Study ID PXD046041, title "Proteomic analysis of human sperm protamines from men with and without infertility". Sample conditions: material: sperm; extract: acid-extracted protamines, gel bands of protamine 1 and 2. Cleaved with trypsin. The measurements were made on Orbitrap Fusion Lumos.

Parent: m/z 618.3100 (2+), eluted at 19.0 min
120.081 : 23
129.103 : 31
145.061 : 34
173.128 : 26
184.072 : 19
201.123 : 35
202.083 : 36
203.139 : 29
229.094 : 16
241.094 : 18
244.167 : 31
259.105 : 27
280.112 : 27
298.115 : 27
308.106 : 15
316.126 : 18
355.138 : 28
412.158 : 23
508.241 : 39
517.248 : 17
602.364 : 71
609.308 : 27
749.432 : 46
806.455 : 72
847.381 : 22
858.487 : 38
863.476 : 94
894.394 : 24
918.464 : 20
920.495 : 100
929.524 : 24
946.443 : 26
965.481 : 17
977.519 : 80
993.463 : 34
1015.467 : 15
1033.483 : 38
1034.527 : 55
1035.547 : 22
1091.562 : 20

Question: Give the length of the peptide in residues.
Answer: 15 residues.

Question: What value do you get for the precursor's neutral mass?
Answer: Mass (neutral) 1234.605 Da, computed as (m/z − 1.00728) × 2.

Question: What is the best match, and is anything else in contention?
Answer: SGGGGGGGFGRVSLA
Certainty: 0.99

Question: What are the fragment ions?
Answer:
120.08  F immonium
145.06  b2+
173.13  int SL-CO
184.07  b3-H2O+
201.12  int SL
202.08  b3+
203.14  y2+
229.09  int GGGG
241.09  b4-H2O+
259.11  b4+
298.12  b5-H2O+
316.13  b5+
355.14  b6-H2O+
412.16  b7-H2O+
508.24  b13-H2O++
517.25  b13++
602.36  y6+
609.31  precursor-H2O++
749.43  y7+
806.46  y8+
847.38  b11+
863.48  y9+
920.50  y10+
946.44  b12+
977.52  y11+
1015.47  b13-H2O+
1033.48  b13+
1091.56  y13+

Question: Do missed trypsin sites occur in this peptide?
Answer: n = 1; after R11.